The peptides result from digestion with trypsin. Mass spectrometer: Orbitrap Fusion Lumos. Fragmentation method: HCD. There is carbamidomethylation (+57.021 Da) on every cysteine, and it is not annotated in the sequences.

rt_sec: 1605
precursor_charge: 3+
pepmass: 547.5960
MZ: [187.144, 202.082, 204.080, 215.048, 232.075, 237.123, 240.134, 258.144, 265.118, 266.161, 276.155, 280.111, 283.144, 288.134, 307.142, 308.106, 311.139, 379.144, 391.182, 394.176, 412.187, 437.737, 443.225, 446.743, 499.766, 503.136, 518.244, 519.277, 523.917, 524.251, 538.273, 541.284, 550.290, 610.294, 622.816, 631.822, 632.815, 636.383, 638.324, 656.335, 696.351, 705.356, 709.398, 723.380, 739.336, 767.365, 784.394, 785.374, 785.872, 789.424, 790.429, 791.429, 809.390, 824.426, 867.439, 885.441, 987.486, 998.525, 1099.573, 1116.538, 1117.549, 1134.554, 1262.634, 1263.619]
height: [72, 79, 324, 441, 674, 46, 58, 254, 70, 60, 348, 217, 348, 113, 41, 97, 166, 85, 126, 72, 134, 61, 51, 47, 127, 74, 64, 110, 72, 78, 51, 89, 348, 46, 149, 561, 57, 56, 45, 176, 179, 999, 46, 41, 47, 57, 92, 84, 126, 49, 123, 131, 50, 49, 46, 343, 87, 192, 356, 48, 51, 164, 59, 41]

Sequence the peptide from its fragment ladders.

Given a precursor m/z of 547.5960 and a charge of 3+, the neutral mass equals 1639.766 Da.

For the y series, read from the C-terminus and start from water plus a proton (19.018):
y2 276.155: +257.137 = possibly E + K, or R + T
y3 391.182: +115.027 = D
y4 519.277: +128.095 = K
y5 656.335: +137.058 = H
y6 784.394: +128.059 = Q
y7 885.441: +101.047 = T
y8 998.525: +113.084 = L/I
y9 1099.573: +101.048 = T
y10 1262.634: +163.061 = Y
Going from the last y ion to the whole peptide (MH+): 378.14 = unidentified residues

b ladder, read from the N-terminal end, beginning with a proton (1.007):
b2 232.075: +231.068 = possibly A + C(+57.02)
b3 379.144: +147.069 = F

Reading, N- to C-terminus: [gap 231.068]FYTLTQHKD[gap 257.137] (unresolved stretches are given as masses). Mass does not tell L from I, so L stands for either.

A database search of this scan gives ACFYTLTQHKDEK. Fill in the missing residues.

- AC(cam): calculated 231.068, observed 231.068
- EK: calculated 257.138, observed 257.137
Peptide mass: 1639.766 Da (calculated).

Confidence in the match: 99%
What each peak is: 204.080 is a2, 232.075 is b2, 237.123 is internal YT-CO, 258.144 is y2-H2O, 265.118 is internal YT, 266.161 is internal HK, 276.155 is y2, 280.111 is internal CF-CO, 283.144 is internal FY-CO, 308.106 is internal CF, 311.139 is internal FY, 379.144 is b3, 391.182 is y3, 394.176 is internal FYT-H2O, 412.187 is internal FYT, 443.225 is y7++, 499.766 is y8++, 519.277 is y4, 523.917 is y12+++, 524.251 is y12+++ isotope, 541.284 is y9-H2O++, 550.290 is y9++, 622.816 is y10-H2O++, 631.822 is y10++, 638.324 is y5-H2O, 656.335 is y5, 696.351 is y11-H2O++, 705.356 is y11++, 767.365 is y6-NH3, 784.394 is y6, 785.374 is y12++, 785.872 is y12++ isotope, 867.439 is y7-H2O, 885.441 is y7, 998.525 is y8, 1099.573 is y9, 1262.634 is y10